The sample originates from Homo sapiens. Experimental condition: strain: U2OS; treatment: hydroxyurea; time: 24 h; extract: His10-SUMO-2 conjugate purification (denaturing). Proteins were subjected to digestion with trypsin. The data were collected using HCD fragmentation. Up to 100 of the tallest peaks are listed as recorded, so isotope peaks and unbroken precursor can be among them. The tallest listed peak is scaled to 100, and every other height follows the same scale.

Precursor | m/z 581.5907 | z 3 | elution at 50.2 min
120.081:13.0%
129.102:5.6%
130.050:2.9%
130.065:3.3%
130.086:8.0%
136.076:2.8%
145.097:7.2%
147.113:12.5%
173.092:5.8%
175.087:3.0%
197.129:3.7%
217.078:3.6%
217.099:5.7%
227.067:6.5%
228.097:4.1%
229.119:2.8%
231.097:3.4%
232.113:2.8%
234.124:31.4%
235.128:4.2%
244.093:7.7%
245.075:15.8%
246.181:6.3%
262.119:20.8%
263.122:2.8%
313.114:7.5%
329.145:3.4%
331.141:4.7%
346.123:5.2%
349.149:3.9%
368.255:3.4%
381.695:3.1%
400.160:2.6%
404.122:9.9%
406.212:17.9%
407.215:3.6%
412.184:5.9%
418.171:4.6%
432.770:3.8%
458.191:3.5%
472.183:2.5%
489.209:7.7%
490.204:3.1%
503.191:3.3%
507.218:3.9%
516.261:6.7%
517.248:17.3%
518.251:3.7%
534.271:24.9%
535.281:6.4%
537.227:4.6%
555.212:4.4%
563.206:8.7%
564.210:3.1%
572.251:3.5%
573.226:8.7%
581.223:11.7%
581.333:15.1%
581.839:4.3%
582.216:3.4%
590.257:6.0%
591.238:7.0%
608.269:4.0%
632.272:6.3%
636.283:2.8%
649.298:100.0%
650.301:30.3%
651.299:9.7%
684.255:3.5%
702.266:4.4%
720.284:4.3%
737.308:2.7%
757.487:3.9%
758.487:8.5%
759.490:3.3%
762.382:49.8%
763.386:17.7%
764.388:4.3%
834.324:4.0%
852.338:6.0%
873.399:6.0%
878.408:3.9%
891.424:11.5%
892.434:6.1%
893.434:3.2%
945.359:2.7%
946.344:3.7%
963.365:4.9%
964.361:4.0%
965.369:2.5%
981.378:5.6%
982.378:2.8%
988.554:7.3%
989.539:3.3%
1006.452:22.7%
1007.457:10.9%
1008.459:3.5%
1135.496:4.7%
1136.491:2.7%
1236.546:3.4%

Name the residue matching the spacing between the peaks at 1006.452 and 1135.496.
Gap: 129.044 | Match: glutamate (E) | Residue mass: 129.043

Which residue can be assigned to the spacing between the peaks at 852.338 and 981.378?
Subtraction gives 129.040, which matches the residue mass of glutamate (E) (129.043).

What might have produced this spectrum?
{"NFSSATEDEIDQC[Carbamidomethyl]VK": "99%"}

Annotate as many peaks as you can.
y(1)+ +K 147.113, y(2)+ +V 246.181, y(3)+ +C[Carbamidomethyl] 406.212, y(4)+ +Q 534.271, y(5)+ +D 649.298, y(6)+ +I 762.382, y(6)++ 381.695, y(7)+ +E 891.424, y(8)+ +D 1006.452, y(9)+ +E 1135.496, y(10)+ +T 1236.546, b(2)+ +NF 262.119, b(3)+ +S 349.149, b(5)+ +SA 507.218, b(6)+ +T 608.269, b(7)+ +E 737.308, b(8)+ +D 852.338, b(9)+ +E 981.378, y(1)-H2O+ 129.102, y(1)-NH3+ 130.086, y(4)-H2O+ 516.261, y(4)-NH3+ 517.248, y(5)-NH3+ 632.272, b(3)-H2O+ 331.141, b(4)-H2O+ 418.171, b(5)-H2O+ 489.209, b(6)-H2O+ 590.257, b(6)-NH3+ 591.238, b(7)-NH3+ 720.284, b(8)-H2O+ 834.324, b(9)-H2O+ 963.365, a(2)+ 234.124, int. AT-CO 145.097, int. AT 173.092, int. ED-H2O 227.067, int. ID 229.119, int. TE 231.097, int. DQ 244.093, int. ED 245.075, int. TED 346.123, int. DQC[Carbamidomethyl] 404.122, int. DQC[Carbamidomethyl]V 503.191, imm(F) 120.081, a(2)+ iso1 235.128, b(2)+ iso1 263.122, y(3)+ iso1 407.215, y(4)-NH3+ iso1 518.251, y(5)+ iso1 650.301, y(5)+ iso2 651.299, y(6)+ iso1 763.386, y(6)+ iso2 764.388, y(7)+ iso1 892.434, y(7)+ iso2 893.434, b(9)-H2O+ iso1 964.361, b(9)-H2O+ iso2 965.369, b(9)+ iso1 982.378, y(8)+ iso1 1007.457, y(8)+ iso2 1008.459, y(9)+ iso1 1136.491

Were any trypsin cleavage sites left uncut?
None present.

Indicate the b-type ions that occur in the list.
b2, b3, b5, b6, b7, b8 and b9.

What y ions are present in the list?
y1, y2, y3, y4, y5, y6, y7, y8, y9 and y10.

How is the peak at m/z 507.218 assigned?
Ion b(5)+ is the peak at m/z 507.218: the first 5 residues (NFSSA), charge 1+.